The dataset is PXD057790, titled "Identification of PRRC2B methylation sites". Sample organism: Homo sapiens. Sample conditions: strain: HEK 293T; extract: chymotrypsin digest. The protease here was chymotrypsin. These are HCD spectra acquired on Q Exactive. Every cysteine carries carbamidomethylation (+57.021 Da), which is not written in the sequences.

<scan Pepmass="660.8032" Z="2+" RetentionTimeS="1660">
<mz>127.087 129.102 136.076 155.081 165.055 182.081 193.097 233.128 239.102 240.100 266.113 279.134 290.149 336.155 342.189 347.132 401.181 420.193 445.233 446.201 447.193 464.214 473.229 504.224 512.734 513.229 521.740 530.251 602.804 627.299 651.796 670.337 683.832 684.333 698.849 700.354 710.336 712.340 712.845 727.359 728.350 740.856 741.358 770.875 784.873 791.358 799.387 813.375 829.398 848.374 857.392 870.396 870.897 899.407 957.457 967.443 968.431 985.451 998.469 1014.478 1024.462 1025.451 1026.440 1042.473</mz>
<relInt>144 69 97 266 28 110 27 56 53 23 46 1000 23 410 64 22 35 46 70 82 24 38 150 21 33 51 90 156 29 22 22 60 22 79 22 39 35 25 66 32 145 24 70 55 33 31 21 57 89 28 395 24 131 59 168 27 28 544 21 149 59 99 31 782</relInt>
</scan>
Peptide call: RGQMGPTEQGPY, 0.99
Modifications: none
Chemical formula: C55H85N17O19S
Monoisotopic mass: 1319.5928 Da
Error: -0.7 ppm
Explained intensity: 81%
Cleavages seen: 9 of 11
Source protein: Chloride channel CLIC-like protein 1 (CLCC1, Q96S66)
Residues: 401-412
Annotated peaks:
- 127.09: int GP-CO
- 136.08: imm Y
- 155.08: int GP
- 182.08: y(1)
- 279.13: y(2)
- 336.16: y(3)
- 342.19: b(3)
- 420.19: b(8)-H2O++
- 445.23: a(4)
- 446.20: y(4)-H2O
- 464.21: y(4)
- 473.23: b(4)
- 512.73: b(10)-H2O++
- 513.23: int PTEQG
- 521.74: b(10)++
- 530.25: b(5)
- 627.30: b(6)
- 651.80: prec-H2O++
- 700.35: a(7)
- 710.34: b(7)-H2O
- 728.35: b(7)
- 791.36: y(7)
- 829.40: a(8)
- 848.37: y(8)
- 857.39: b(8)
- 957.46: a(9)
- 967.44: b(9)-H2O
- 968.43: b(9)-NH3
- 985.45: b(9)
- 1014.48: a(10)
- 1024.46: b(10)-H2O
- 1025.45: b(10)-NH3
- 1042.47: b(10)